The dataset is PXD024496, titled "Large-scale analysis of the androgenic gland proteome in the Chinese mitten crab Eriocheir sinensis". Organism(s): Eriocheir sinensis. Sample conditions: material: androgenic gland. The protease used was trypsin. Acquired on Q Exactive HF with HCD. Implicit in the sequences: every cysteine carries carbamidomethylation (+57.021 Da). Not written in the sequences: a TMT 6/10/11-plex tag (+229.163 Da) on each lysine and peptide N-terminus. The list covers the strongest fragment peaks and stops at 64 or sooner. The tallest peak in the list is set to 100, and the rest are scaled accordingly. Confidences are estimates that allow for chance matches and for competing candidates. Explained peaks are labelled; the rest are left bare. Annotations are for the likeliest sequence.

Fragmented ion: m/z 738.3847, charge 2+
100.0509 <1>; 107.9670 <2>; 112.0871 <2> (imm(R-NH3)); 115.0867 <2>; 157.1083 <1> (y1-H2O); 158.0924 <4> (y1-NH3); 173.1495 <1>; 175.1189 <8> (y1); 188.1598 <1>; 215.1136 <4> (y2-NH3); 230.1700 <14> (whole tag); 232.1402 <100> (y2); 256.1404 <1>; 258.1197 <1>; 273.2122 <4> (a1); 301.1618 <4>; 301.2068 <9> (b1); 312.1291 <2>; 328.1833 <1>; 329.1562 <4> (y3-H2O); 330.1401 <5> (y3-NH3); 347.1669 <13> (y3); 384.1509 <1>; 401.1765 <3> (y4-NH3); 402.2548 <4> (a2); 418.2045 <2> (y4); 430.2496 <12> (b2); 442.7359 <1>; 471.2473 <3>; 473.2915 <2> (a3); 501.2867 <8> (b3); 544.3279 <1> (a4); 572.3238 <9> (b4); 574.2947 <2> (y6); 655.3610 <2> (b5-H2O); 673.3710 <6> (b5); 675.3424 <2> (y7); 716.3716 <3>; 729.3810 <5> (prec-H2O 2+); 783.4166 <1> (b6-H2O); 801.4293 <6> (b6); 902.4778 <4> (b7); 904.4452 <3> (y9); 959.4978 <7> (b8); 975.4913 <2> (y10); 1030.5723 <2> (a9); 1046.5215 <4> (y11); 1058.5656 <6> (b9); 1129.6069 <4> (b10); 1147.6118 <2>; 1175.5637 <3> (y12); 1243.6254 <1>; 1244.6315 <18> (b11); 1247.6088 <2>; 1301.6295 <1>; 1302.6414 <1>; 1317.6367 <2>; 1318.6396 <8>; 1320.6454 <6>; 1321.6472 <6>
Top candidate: AEAATQTGVAN[Deamidated]GR [0.99]
Mods: deamidation on N11
Elemental formula: C57[13C]4H103N18[15N]O23
Calculated monoisotopic mass: 1474.7579 Da
Mass error: -2.1 ppm
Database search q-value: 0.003
Measured neutral mass: 1474.755 Da
Residues whose order the peaks leave open: none